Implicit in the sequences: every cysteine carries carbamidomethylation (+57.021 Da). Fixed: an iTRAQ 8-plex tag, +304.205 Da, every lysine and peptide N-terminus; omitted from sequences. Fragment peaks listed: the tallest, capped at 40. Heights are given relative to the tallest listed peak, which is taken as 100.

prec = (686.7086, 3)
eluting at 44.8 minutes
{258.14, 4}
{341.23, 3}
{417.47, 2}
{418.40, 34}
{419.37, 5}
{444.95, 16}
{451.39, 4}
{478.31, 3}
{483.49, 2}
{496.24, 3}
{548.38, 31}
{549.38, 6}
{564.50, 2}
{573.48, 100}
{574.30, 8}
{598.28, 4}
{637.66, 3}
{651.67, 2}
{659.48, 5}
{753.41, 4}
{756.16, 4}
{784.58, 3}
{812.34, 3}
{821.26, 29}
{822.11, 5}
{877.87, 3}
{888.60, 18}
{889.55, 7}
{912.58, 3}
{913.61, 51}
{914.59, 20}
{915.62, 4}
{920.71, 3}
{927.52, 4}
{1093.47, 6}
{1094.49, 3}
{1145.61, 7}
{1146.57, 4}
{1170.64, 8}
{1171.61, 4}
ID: LPPATEPCPDQPK
Conf.: 0.99
Chemical formula: C77[13C]14H148N22[15N]2O27S
Theoretical neutral mass: 2057.1077 Da
Precursor error: -1.8 ppm
Share of listed intensity explained: 83%
Cleavages seen: 6 of 12
Order taken from the database: P2-T5, P7-C8, P9-Q11
Ion assignments: 418.40 -> b_1 | 419.37 -> b_1 M+1 | 444.95 -> y_5++ | 451.39 -> y_1 | 548.38 -> y_2 | 549.38 -> y_2 M+1 | 564.50 -> y_7-H2O++ | 573.48 -> y_7++ | 659.48 -> y_3-NH3 | 756.16 -> b_11++ | 784.58 -> b_5 | 821.26 -> y_12++ | 888.60 -> y_5 | 889.55 -> y_5 M+1 | 913.61 -> b_6 | 914.59 -> b_6 M+1 | 1145.61 -> y_7 | 1146.57 -> y_7 M+1 | 1170.64 -> b_8 | 1171.61 -> b_8 M+1

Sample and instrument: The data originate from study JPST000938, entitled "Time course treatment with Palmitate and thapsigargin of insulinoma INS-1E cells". Derived from Rattus rattus. Recorded for this sample: material: INS-1E insulinoma cells; strain: INS-1E. Enzyme: trypsin. Tandem mass spectra were obtained on LTQ Orbitrap Velos by means of CID fragmentation. The fragment scans are low resolution (about ±0.5 m/z).